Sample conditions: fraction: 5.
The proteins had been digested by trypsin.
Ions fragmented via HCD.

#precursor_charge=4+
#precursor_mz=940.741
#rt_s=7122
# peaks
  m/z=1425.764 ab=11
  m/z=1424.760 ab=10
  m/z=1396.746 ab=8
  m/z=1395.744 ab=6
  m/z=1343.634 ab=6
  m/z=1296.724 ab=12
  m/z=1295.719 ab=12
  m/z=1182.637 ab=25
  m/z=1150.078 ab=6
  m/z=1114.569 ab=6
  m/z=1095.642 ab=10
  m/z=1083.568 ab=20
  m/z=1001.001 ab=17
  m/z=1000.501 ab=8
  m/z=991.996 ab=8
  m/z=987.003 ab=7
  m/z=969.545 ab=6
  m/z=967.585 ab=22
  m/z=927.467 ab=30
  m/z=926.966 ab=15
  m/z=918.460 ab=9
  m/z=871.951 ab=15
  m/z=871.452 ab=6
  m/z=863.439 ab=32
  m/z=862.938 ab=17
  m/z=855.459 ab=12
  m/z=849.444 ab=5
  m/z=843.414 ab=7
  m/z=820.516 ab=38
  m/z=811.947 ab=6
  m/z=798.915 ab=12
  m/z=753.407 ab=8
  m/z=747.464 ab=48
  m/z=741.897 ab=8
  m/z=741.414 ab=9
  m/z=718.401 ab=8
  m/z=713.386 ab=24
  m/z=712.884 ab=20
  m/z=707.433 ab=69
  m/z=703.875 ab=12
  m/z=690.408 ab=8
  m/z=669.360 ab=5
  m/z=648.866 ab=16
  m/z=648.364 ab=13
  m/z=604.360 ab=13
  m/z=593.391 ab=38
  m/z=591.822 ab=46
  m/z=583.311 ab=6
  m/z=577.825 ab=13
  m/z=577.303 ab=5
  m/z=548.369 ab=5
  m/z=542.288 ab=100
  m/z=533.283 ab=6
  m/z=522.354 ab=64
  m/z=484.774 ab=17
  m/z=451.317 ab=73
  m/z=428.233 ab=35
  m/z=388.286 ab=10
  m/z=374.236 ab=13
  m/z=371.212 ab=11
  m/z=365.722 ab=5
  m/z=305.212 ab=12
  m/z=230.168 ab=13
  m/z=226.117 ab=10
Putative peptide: [TMTpro]-RLS[Phospho]VQGQAISVVGSQSTM[Oxidation]SPLEEEVPQAK[TMTpro] [low, 40%] or [TMTpro]-RLSVQGQAIS[Phospho]VVGSQSTM[Oxidation]SPLEEEVPQAK[TMTpro] [very low, 15%]
Too few site-determining ions to place the modification firmly.
Peak labels for the leading candidate:
  451.317 y1
  522.354 y2
  747.464 y4
  713.386 b10^2+i
  712.884 b10^2
  374.236 y4^2
  305.212 intact tag
  703.875 b10-H2O^2
  1425.764 b10+i
  1424.760 b10
  753.407 b11-H2O^2
  1150.078 b19-H2O^2
  811.947 b12^2
  669.360 b9^2
  365.722 y4-NH3^2
  577.303 b7^2